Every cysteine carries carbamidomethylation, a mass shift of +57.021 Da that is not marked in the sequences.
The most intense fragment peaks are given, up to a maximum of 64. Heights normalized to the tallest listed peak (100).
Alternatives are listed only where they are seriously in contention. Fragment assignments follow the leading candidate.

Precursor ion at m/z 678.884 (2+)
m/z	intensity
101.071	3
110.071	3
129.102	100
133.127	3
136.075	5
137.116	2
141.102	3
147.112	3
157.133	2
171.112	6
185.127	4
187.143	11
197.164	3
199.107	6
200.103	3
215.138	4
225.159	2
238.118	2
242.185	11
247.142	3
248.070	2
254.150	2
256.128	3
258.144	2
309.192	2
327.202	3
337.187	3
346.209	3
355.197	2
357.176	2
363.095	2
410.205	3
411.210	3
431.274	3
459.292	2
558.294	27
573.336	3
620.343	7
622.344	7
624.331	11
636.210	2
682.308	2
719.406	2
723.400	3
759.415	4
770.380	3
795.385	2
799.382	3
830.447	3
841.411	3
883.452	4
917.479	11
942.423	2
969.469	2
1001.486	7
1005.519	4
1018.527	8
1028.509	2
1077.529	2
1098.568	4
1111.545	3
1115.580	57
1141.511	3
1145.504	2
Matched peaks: y1 147.112 | y3 346.209 | y4 459.292 | y5 573.336 | y6 759.415 | y7 830.447 | y8 917.479 | y9 1018.527 | y10 1115.580 | y10^2 558.294 | y11^2 622.344 | b2 242.185 | y1-18 129.102 | y2-17 258.144 | b2-17 225.159 | int(KPT-18) 309.192 | int(KPT) 327.202 | int(PTSA) 357.176 | Imm-Q 101.071
Top candidate: IKPTSAWNLAQK
Confidence: confident
Modifications: none; Formula: C62H101N17O17; Theoretical neutral mass: 1355.7561 Da; Matched intensity: 62%; Source protein: PMS1 protein homolog 1 (PMS1, P54277); Protein positions: 654-665; Organism: Homo sapiens; Residues the ladder does not order: A10-Q11

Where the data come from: Sampled organism(s): Homo sapiens. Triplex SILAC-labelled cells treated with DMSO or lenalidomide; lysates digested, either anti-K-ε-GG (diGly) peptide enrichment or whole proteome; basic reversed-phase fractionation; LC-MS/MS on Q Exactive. Sample details: extract: whole proteome; method: triplex SILAC (light/medium/heavy), basic reversed-phase fractionation, Q Exactive; silac mix: light lenalidomide 1 uM, medium lenalidomide 10 uM, heavy DMSO; fraction: 13. The proteins underwent trypsin digestion. Fragment ions were generated by HCD.